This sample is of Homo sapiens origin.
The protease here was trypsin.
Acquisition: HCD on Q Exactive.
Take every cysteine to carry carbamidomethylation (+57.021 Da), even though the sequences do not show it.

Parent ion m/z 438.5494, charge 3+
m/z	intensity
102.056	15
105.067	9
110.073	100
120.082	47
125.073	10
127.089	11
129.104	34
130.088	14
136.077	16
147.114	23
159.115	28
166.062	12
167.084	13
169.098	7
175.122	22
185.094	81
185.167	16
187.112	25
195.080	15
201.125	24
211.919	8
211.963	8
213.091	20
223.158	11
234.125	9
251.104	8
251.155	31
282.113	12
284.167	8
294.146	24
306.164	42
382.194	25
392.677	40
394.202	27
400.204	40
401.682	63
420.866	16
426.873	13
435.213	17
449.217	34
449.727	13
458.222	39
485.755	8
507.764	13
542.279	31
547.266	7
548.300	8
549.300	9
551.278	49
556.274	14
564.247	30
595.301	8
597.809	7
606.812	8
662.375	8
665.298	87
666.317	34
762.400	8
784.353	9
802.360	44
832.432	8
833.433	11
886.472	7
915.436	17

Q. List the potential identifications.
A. DPSVLHTEEMR
Reliability: confident, 99%

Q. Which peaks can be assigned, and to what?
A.
110.073 imm H
665.298 y_5
185.094 a_2
401.682 y_6^2+
551.278 y_9^2+
802.360 y_6
306.164 y_2
400.204 y_10^3+
392.677 y_6-H2O^2+
458.222 y_7^2+
449.217 y_7-H2O^2+
542.279 y_9-H2O^2+
251.155 internal-LH
564.247 y_4
175.122 y_1
213.091 b_2
915.436 y_7
435.213 y_3
102.056 imm E
195.080 b_2-H2O
507.764 y_8^2+
282.113 b_3-H2O
223.158 internal-LH-CO
784.353 y_6-H2O